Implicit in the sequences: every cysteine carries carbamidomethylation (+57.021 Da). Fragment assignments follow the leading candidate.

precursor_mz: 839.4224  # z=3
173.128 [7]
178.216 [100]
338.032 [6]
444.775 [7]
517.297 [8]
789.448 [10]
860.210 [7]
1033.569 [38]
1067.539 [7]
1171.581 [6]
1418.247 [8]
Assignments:
mz,ion
789.448,y7
1033.569,y9
517.297,y9^2
1171.581,b20^2
173.128,a2
Rank 1: SLMYSAQK(+114.04)TMDLPFLEASTLR - about even

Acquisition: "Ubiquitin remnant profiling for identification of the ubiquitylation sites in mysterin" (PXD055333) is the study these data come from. Taxon: Homo sapiens. The sample: strain: HEK293T; material: cells; genotype: mysterin RZ finger mutant (H4509A) overexpression; extract: K-ε-GG ubiquitin remnant peptide enrichment. Digestion was done with trypsin. Instrument: Orbitrap Fusion Lumos (fragmentation by HCD).